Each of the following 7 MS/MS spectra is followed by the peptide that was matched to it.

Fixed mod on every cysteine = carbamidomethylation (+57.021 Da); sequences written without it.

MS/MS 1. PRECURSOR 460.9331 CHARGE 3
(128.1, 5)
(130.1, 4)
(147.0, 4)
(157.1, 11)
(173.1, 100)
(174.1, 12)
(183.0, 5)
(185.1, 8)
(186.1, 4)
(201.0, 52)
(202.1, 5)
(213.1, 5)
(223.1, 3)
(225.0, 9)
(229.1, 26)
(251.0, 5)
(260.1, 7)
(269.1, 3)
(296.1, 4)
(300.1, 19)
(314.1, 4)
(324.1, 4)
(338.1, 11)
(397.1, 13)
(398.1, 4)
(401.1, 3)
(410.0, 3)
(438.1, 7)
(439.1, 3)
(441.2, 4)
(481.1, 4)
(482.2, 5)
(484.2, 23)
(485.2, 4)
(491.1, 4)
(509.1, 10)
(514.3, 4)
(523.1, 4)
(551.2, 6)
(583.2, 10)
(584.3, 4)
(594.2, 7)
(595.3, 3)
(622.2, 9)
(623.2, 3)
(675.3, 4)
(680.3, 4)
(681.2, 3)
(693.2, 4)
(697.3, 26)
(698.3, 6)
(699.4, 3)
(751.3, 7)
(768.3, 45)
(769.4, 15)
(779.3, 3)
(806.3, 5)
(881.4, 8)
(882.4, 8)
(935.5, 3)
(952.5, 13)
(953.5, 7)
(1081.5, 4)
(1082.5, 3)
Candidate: SLVEALANVSHIK, probability 99%
Source protein: DUF561 domain-containing protein (Tery_4571, Q10W27)
Protein positions: 234-246
Organism: Trichodesmium erythraeum
Peak annotations:
(128.1, 5) "n/a"
(130.1, 4) "n/a"
(147.0, 4) "y1"
(157.1, 11) "n/a"
(173.1, 100) "a2"
(174.1, 12) "n/a"
(183.0, 5) "b2-H2O"
(185.1, 8) "n/a"
(186.1, 4) "n/a"
(201.0, 52) "b2"
(202.1, 5) "n/a"
(213.1, 5) "n/a"
(223.1, 3) "n/a"
(225.0, 9) "n/a"
(229.1, 26) "n/a"
(251.0, 5) "n/a"
(260.1, 7) "y2"
(269.1, 3) "n/a"
(296.1, 4) "n/a"
(300.1, 19) "b3"
(314.1, 4) "n/a"
(324.1, 4) "n/a"
(338.1, 11) "n/a"
(397.1, 13) "y3"
(398.1, 4) "y3 isotope"
(401.1, 3) "n/a"
(410.0, 3) "n/a"
(438.1, 7) "n/a"
(439.1, 3) "n/a"
(441.2, 4) "y8^2"
(481.1, 4) "n/a"
(482.2, 5) "b5-H2O"
(484.2, 23) "y4"
(485.2, 4) "y4 isotope"
(491.1, 4) "n/a"
(509.1, 10) "n/a"
(514.3, 4) "n/a"
(523.1, 4) "n/a"
(551.2, 6) "n/a"
(583.2, 10) "y5"
(584.3, 4) "y5 isotope"
(594.2, 7) "n/a"
(595.3, 3) "n/a"
(622.2, 9) "n/a"
(623.2, 3) "n/a"
(675.3, 4) "n/a"
(680.3, 4) "n/a"
(681.2, 3) "n/a"
(693.2, 4) "n/a"
(697.3, 26) "y6"
(698.3, 6) "y6 isotope"
(699.4, 3) "n/a"
(751.3, 7) "y7-NH3"
(768.3, 45) "y7"
(769.4, 15) "y7 isotope"
(779.3, 3) "n/a"
(806.3, 5) "n/a"
(881.4, 8) "y8"
(882.4, 8) "n/a"
(935.5, 3) "y9-NH3"
(952.5, 13) "y9"
(953.5, 7) "y9 isotope"
(1081.5, 4) "y10"
(1082.5, 3) "y10 isotope"

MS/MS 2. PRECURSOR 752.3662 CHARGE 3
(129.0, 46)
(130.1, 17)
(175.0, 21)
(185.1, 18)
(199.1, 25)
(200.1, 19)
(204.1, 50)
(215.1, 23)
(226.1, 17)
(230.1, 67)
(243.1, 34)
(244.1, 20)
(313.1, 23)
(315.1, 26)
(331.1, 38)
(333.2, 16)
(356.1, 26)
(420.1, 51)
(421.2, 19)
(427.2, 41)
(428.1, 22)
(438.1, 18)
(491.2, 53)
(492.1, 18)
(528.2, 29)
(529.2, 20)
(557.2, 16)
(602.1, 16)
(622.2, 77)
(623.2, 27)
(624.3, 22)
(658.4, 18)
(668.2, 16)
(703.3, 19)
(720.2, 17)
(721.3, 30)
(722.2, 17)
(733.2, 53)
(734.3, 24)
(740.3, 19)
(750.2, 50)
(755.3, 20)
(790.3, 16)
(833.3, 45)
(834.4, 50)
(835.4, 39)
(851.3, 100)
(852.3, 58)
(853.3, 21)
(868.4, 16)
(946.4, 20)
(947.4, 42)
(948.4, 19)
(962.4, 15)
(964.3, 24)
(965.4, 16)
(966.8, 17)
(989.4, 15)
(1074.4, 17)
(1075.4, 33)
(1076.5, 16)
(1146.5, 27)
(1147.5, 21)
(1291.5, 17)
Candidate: TKTPTLDEFGSNLTQMASEGK, probability 99%
Source protein: ATPase AAA-2 (Tery_2437, Q112C2)
Protein positions: 157-177
Organism: Trichodesmium erythraeum
Peak annotations:
(129.0, 46) "y1-H2O"
(130.1, 17) "n/a"
(175.0, 21) "n/a"
(185.1, 18) "n/a"
(199.1, 25) "n/a"
(200.1, 19) "n/a"
(204.1, 50) "y2"
(215.1, 23) "n/a"
(226.1, 17) "n/a"
(230.1, 67) "b2"
(243.1, 34) "n/a"
(244.1, 20) "n/a"
(313.1, 23) "b3-H2O"
(315.1, 26) "y3-H2O"
(331.1, 38) "b3"
(333.2, 16) "y3"
(356.1, 26) "n/a"
(420.1, 51) "y4"
(421.2, 19) "y4 isotope"
(427.2, 41) "n/a"
(428.1, 22) "n/a"
(438.1, 18) "n/a"
(491.2, 53) "y5"
(492.1, 18) "y5 isotope"
(528.2, 29) "n/a"
(529.2, 20) "n/a"
(557.2, 16) "n/a"
(602.1, 16) "n/a"
(622.2, 77) "y6"
(623.2, 27) "y6 isotope"
(624.3, 22) "n/a"
(658.4, 18) "n/a"
(668.2, 16) "n/a"
(703.3, 19) "b13^2"
(720.2, 17) "n/a"
(721.3, 30) "n/a"
(722.2, 17) "n/a"
(733.2, 53) "n/a"
(734.3, 24) "n/a"
(740.3, 19) "b7-NH3"
(750.2, 50) "y7"
(755.3, 20) "n/a"
(790.3, 16) "n/a"
(833.3, 45) "y8-H2O"
(834.4, 50) "n/a"
(835.4, 39) "n/a"
(851.3, 100) "y8"
(852.3, 58) "y8 isotope"
(853.3, 21) "n/a"
(868.4, 16) "b8-H2O"
(946.4, 20) "y9-H2O"
(947.4, 42) "y9-NH3"
(948.4, 19) "y9-NH3 isotope"
(962.4, 15) "b18^2"
(964.3, 24) "y9"
(965.4, 16) "y9 isotope"
(966.8, 17) "n/a"
(989.4, 15) "n/a"
(1074.4, 17) "n/a"
(1075.4, 33) "n/a"
(1076.5, 16) "n/a"
(1146.5, 27) "n/a"
(1147.5, 21) "n/a"
(1291.5, 17) "b12"

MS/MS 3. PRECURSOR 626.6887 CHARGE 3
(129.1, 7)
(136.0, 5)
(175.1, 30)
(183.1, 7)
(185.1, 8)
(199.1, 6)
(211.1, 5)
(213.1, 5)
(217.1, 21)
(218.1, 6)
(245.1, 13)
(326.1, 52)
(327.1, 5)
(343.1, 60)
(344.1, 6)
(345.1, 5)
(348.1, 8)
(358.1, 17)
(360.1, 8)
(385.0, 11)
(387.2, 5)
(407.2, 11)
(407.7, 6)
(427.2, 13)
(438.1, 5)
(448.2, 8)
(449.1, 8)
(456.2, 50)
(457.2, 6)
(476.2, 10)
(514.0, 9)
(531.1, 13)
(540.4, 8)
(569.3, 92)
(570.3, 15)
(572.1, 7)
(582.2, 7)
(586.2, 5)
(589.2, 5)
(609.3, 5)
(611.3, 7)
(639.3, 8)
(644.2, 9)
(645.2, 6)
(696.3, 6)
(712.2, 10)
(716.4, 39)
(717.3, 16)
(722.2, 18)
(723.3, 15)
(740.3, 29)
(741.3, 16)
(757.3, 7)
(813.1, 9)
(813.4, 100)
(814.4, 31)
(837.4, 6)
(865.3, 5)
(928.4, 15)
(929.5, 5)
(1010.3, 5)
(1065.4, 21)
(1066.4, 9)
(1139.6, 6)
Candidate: KYAIYTPLDPFLIPAR, probability 99%
Source protein: DUF3727 domain-containing protein (Tery_4377, Q10WK6)
Protein positions: 143-158
Organism: Trichodesmium erythraeum
Peak annotations:
(129.1, 7) "n/a"
(136.0, 5) "Y immonium"
(175.1, 30) "y1"
(183.1, 7) "n/a"
(185.1, 8) "n/a"
(199.1, 6) "n/a"
(211.1, 5) "n/a"
(213.1, 5) "n/a"
(217.1, 21) "n/a"
(218.1, 6) "n/a"
(245.1, 13) "n/a"
(326.1, 52) "y3-NH3"
(327.1, 5) "n/a"
(343.1, 60) "y3"
(344.1, 6) "n/a"
(345.1, 5) "n/a"
(348.1, 8) "n/a"
(358.1, 17) "n/a"
(360.1, 8) "n/a"
(385.0, 11) "n/a"
(387.2, 5) "n/a"
(407.2, 11) "y7^2"
(407.7, 6) "n/a"
(427.2, 13) "n/a"
(438.1, 5) "y4-H2O"
(448.2, 8) "a4"
(449.1, 8) "n/a"
(456.2, 50) "y4"
(457.2, 6) "y4 isotope"
(476.2, 10) "b4"
(514.0, 9) "n/a"
(531.1, 13) "n/a"
(540.4, 8) "n/a"
(569.3, 92) "y5"
(570.3, 15) "y5 isotope"
(572.1, 7) "n/a"
(582.2, 7) "n/a"
(586.2, 5) "n/a"
(589.2, 5) "n/a"
(609.3, 5) "n/a"
(611.3, 7) "n/a"
(639.3, 8) "b5"
(644.2, 9) "n/a"
(645.2, 6) "n/a"
(696.3, 6) "n/a"
(712.2, 10) "b12^2 or a6"
(716.4, 39) "y6"
(717.3, 16) "y6 isotope"
(722.2, 18) "b6-H2O"
(723.3, 15) "n/a"
(740.3, 29) "b6"
(741.3, 16) "b6 isotope"
(757.3, 7) "n/a"
(813.1, 9) "n/a"
(813.4, 100) "y7"
(814.4, 31) "y7 isotope"
(837.4, 6) "b7"
(865.3, 5) "n/a"
(928.4, 15) "y8"
(929.5, 5) "y8 isotope"
(1010.3, 5) "n/a"
(1065.4, 21) "b9"
(1066.4, 9) "b9 isotope"
(1139.6, 6) "n/a"

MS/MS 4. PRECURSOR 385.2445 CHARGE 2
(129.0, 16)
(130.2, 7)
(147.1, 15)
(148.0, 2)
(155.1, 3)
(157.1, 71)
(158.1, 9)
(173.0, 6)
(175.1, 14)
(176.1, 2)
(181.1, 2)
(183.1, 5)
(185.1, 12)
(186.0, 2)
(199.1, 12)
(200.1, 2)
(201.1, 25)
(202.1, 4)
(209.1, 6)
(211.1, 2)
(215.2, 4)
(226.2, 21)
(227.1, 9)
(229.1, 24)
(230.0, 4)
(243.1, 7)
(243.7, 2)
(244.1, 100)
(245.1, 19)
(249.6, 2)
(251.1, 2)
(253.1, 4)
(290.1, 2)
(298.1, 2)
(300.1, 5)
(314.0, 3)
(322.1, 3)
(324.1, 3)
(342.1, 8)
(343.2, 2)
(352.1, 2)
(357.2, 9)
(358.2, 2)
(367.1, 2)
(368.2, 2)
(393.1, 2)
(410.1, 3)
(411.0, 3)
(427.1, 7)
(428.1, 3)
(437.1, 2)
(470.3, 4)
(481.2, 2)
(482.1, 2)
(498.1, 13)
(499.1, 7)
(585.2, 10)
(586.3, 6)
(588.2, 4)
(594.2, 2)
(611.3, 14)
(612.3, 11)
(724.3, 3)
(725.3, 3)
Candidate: ALDLLPK, probability 99%
Source protein: Small ribosomal subunit protein uS2 (rpsB, Q116Q2)
Protein positions: 125-131
Organism: Trichodesmium erythraeum
Peak annotations:
(129.0, 16) "y1-H2O"
(130.2, 7) "n/a"
(147.1, 15) "y1"
(148.0, 2) "n/a"
(155.1, 3) "n/a"
(157.1, 71) "a2"
(158.1, 9) "n/a"
(173.0, 6) "n/a"
(175.1, 14) "n/a"
(176.1, 2) "n/a"
(181.1, 2) "n/a"
(183.1, 5) "n/a"
(185.1, 12) "b2"
(186.0, 2) "n/a"
(199.1, 12) "n/a"
(200.1, 2) "n/a"
(201.1, 25) "n/a"
(202.1, 4) "n/a"
(209.1, 6) "n/a"
(211.1, 2) "n/a"
(215.2, 4) "n/a"
(226.2, 21) "y2-H2O"
(227.1, 9) "n/a"
(229.1, 24) "n/a"
(230.0, 4) "n/a"
(243.1, 7) "n/a"
(243.7, 2) "n/a"
(244.1, 100) "y2"
(245.1, 19) "n/a"
(249.6, 2) "n/a"
(251.1, 2) "n/a"
(253.1, 4) "n/a"
(290.1, 2) "n/a"
(298.1, 2) "n/a"
(300.1, 5) "b3"
(314.0, 3) "n/a"
(322.1, 3) "n/a"
(324.1, 3) "n/a"
(342.1, 8) "n/a"
(343.2, 2) "n/a"
(352.1, 2) "n/a"
(357.2, 9) "y3"
(358.2, 2) "y3 isotope"
(367.1, 2) "n/a"
(368.2, 2) "n/a"
(393.1, 2) "n/a"
(410.1, 3) "n/a"
(411.0, 3) "n/a"
(427.1, 7) "n/a"
(428.1, 3) "n/a"
(437.1, 2) "n/a"
(470.3, 4) "y4"
(481.2, 2) "n/a"
(482.1, 2) "n/a"
(498.1, 13) "n/a"
(499.1, 7) "n/a"
(585.2, 10) "y5"
(586.3, 6) "n/a"
(588.2, 4) "n/a"
(594.2, 2) "n/a"
(611.3, 14) "n/a"
(612.3, 11) "n/a"
(724.3, 3) "n/a"
(725.3, 3) "n/a"

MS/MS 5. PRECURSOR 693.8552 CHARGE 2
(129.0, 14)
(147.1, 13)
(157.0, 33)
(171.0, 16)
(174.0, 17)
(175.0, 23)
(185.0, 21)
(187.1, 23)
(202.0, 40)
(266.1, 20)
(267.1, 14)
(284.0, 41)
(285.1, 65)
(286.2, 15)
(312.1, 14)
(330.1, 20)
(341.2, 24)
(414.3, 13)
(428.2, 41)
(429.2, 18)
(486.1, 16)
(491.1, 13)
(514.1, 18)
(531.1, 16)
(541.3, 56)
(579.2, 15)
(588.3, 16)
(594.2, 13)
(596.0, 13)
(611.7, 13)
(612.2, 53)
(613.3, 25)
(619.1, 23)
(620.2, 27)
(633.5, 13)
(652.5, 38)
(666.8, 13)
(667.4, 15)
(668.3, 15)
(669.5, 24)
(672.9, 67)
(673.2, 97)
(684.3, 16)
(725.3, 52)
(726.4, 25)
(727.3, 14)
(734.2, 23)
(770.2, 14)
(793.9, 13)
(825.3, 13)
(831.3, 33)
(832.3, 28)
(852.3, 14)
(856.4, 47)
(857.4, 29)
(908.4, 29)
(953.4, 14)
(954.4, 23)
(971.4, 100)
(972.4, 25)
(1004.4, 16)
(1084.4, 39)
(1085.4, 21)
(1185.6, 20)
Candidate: NSTIDMLALSGHK, probability 99%
Peak annotations:
(129.0, 14) "y1-H2O"
(147.1, 13) "y1"
(157.0, 33) "n/a"
(171.0, 16) "n/a"
(174.0, 17) "a2"
(175.0, 23) "n/a"
(185.0, 21) "b2-NH3"
(187.1, 23) "n/a"
(202.0, 40) "b2"
(266.1, 20) "y2-H2O"
(267.1, 14) "n/a"
(284.0, 41) "y2"
(285.1, 65) "b3-H2O"
(286.2, 15) "n/a"
(312.1, 14) "n/a"
(330.1, 20) "n/a"
(341.2, 24) "y3"
(414.3, 13) "n/a"
(428.2, 41) "y4"
(429.2, 18) "n/a"
(486.1, 16) "y9^2"
(491.1, 13) "n/a"
(514.1, 18) "b5-NH3"
(531.1, 16) "b5"
(541.3, 56) "y5"
(579.2, 15) "n/a"
(588.3, 16) "n/a"
(594.2, 13) "y6-H2O"
(596.0, 13) "n/a"
(611.7, 13) "n/a"
(612.2, 53) "y6"
(613.3, 25) "y6 isotope"
(619.1, 23) "n/a"
(620.2, 27) "n/a"
(633.5, 13) "n/a"
(652.5, 38) "n/a"
(666.8, 13) "n/a"
(667.4, 15) "n/a"
(668.3, 15) "n/a"
(669.5, 24) "n/a"
(672.9, 67) "n/a"
(673.2, 97) "n/a"
(684.3, 16) "n/a"
(725.3, 52) "y7"
(726.4, 25) "y7 isotope"
(727.3, 14) "n/a"
(734.2, 23) "n/a"
(770.2, 14) "n/a"
(793.9, 13) "n/a"
(825.3, 13) "n/a"
(831.3, 33) "n/a"
(832.3, 28) "n/a"
(852.3, 14) "n/a"
(856.4, 47) "y8"
(857.4, 29) "y8 isotope"
(908.4, 29) "n/a"
(953.4, 14) "y9-H2O"
(954.4, 23) "y9-NH3"
(971.4, 100) "y9"
(972.4, 25) "y9 isotope"
(1004.4, 16) "n/a"
(1084.4, 39) "y10"
(1085.4, 21) "n/a"
(1185.6, 20) "y11"

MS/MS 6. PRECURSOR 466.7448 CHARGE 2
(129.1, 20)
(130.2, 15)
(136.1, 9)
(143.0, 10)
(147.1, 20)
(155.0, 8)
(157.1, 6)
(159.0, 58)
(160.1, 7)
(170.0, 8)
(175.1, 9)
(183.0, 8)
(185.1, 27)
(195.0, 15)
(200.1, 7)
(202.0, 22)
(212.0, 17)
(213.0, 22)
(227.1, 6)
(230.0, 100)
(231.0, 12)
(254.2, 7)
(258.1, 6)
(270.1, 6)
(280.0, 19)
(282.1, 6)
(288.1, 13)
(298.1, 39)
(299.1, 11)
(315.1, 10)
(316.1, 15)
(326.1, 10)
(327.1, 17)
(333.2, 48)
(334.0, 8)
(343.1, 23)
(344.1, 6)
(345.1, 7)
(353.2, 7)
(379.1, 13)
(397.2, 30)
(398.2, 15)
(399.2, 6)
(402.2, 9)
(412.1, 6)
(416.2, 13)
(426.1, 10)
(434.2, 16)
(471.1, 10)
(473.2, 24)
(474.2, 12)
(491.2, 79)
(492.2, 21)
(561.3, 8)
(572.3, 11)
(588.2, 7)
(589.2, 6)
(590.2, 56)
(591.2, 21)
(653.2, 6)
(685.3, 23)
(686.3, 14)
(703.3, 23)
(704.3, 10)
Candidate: DNLVGTWK, probability 99%
Source protein: Lipocalin-like domain-containing protein (Tery_3823, Q10Y07)
Protein positions: 9-16
Organism: Trichodesmium erythraeum
Peak annotations:
(129.1, 20) "n/a"
(130.2, 15) "n/a"
(136.1, 9) "n/a"
(143.0, 10) "n/a"
(147.1, 20) "y1"
(155.0, 8) "n/a"
(157.1, 6) "n/a"
(159.0, 58) "W immonium"
(160.1, 7) "n/a"
(170.0, 8) "n/a"
(175.1, 9) "n/a"
(183.0, 8) "n/a"
(185.1, 27) "n/a"
(195.0, 15) "n/a"
(200.1, 7) "n/a"
(202.0, 22) "a2"
(212.0, 17) "b2-H2O"
(213.0, 22) "b2-NH3"
(227.1, 6) "n/a"
(230.0, 100) "b2"
(231.0, 12) "n/a"
(254.2, 7) "n/a"
(258.1, 6) "n/a"
(270.1, 6) "n/a"
(280.0, 19) "n/a"
(282.1, 6) "n/a"
(288.1, 13) "n/a"
(298.1, 39) "n/a"
(299.1, 11) "n/a"
(315.1, 10) "a3 or y2-H2O"
(316.1, 15) "y2-NH3"
(326.1, 10) "b3-NH3"
(327.1, 17) "n/a"
(333.2, 48) "y2"
(334.0, 8) "n/a"
(343.1, 23) "b3"
(344.1, 6) "n/a"
(345.1, 7) "n/a"
(353.2, 7) "n/a"
(379.1, 13) "n/a"
(397.2, 30) "n/a"
(398.2, 15) "n/a"
(399.2, 6) "n/a"
(402.2, 9) "n/a"
(412.1, 6) "n/a"
(416.2, 13) "y3-H2O"
(426.1, 10) "n/a"
(434.2, 16) "y3"
(471.1, 10) "n/a"
(473.2, 24) "y4-H2O"
(474.2, 12) "n/a"
(491.2, 79) "y4"
(492.2, 21) "y4 isotope"
(561.3, 8) "n/a"
(572.3, 11) "y5-H2O or a6"
(588.2, 7) "n/a"
(589.2, 6) "n/a"
(590.2, 56) "y5"
(591.2, 21) "y5 isotope"
(653.2, 6) "n/a"
(685.3, 23) "y6-H2O"
(686.3, 14) "n/a"
(703.3, 23) "y6"
(704.3, 10) "y6 isotope"

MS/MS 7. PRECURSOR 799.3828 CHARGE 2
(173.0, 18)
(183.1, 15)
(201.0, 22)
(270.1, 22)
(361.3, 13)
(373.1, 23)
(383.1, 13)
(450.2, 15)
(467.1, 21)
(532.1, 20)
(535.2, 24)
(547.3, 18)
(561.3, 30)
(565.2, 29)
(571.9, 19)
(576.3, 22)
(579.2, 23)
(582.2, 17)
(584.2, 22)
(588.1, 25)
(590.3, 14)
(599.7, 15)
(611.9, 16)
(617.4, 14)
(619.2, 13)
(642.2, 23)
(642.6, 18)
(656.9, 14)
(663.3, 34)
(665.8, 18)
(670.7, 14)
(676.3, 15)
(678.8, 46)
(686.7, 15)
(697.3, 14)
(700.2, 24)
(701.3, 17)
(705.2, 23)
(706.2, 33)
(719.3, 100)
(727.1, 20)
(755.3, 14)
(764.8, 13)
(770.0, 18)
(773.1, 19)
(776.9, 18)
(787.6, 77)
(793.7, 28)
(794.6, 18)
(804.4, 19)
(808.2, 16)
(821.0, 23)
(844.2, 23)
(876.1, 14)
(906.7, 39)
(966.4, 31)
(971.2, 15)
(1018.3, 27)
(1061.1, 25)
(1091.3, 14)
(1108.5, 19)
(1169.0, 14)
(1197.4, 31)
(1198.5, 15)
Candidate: VTSIACSACADTITK, probability 90%
Source protein: Heavy metal transport/detoxification protein (Tery_4881, Q10VB4)
Protein positions: 7-21
Organism: Trichodesmium erythraeum
Peak annotations:
(173.0, 18) "a2"
(183.1, 15) "b2-H2O"
(201.0, 22) "b2"
(270.1, 22) "b3-H2O"
(361.3, 13) "y3"
(373.1, 23) "a4"
(383.1, 13) "b4-H2O"
(450.2, 15) "n/a"
(467.1, 21) "n/a"
(532.1, 20) "n/a"
(535.2, 24) "n/a"
(547.3, 18) "n/a"
(561.3, 30) "n/a"
(565.2, 29) "n/a"
(571.9, 19) "n/a"
(576.3, 22) "n/a"
(579.2, 23) "n/a"
(582.2, 17) "n/a"
(584.2, 22) "n/a"
(588.1, 25) "n/a"
(590.3, 14) "n/a"
(599.7, 15) "n/a"
(611.9, 16) "n/a"
(617.4, 14) "n/a"
(619.2, 13) "n/a"
(642.2, 23) "n/a"
(642.6, 18) "n/a"
(656.9, 14) "n/a"
(663.3, 34) "n/a"
(665.8, 18) "n/a"
(670.7, 14) "n/a"
(676.3, 15) "n/a"
(678.8, 46) "n/a"
(686.7, 15) "n/a"
(697.3, 14) "n/a"
(700.2, 24) "n/a"
(701.3, 17) "n/a"
(705.2, 23) "n/a"
(706.2, 33) "n/a"
(719.3, 100) "b7"
(727.1, 20) "n/a"
(755.3, 14) "n/a"
(764.8, 13) "n/a"
(770.0, 18) "n/a"
(773.1, 19) "n/a"
(776.9, 18) "n/a"
(787.6, 77) "n/a"
(793.7, 28) "n/a"
(794.6, 18) "n/a"
(804.4, 19) "n/a"
(808.2, 16) "y7"
(821.0, 23) "n/a"
(844.2, 23) "n/a"
(876.1, 14) "n/a"
(906.7, 39) "n/a"
(966.4, 31) "y9"
(971.2, 15) "n/a"
(1018.3, 27) "n/a"
(1061.1, 25) "n/a"
(1091.3, 14) "n/a"
(1108.5, 19) "n/a"
(1169.0, 14) "n/a"
(1197.4, 31) "y11"
(1198.5, 15) "y11 isotope"

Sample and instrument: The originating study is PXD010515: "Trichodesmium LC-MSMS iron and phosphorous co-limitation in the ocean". Taxonomy: Trichodesmium erythraeum IMS101. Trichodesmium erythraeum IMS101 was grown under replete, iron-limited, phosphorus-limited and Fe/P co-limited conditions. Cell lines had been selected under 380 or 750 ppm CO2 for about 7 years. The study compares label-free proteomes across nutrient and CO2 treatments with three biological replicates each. Digested with trypsin. For these measurements the instrument was Orbitrap Fusion. Fragments were measured at unit resolution, so match them within 0.5 m/z.